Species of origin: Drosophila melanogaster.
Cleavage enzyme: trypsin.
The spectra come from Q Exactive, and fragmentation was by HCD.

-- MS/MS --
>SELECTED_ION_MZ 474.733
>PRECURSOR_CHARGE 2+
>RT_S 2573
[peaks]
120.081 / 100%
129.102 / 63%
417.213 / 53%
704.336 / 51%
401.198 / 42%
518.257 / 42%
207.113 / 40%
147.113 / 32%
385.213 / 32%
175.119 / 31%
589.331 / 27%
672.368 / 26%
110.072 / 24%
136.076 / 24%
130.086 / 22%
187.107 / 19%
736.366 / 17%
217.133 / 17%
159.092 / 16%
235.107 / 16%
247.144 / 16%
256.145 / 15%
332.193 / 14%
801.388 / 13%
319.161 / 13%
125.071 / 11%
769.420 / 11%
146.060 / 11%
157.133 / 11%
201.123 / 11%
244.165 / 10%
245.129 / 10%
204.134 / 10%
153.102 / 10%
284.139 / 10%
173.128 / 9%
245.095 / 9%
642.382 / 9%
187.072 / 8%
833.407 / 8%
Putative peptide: FPWGEGQK
Conf.: 99%
Close rivals: none in contention
PTMs: none
Formula: C45H61N11O12
Explained intensity: 46%
Bonds covered: 5 of 7
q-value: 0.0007
Source protein: Levy, isoform A (levy, Q9W1N3)
Location: 85-92
Neutral mass: 947.451 Da
Peak identities:
m/z 147.113: y1
m/z 332.193: y3
m/z 518.257: y5
m/z 704.336: y6
m/z 801.388: y7
m/z 401.198: y7++
m/z 245.129: b2
m/z 129.102: y1-H2O
m/z 130.086: y1-NH3
m/z 217.133: a2
m/z 120.081: imm F
m/z 159.092: imm W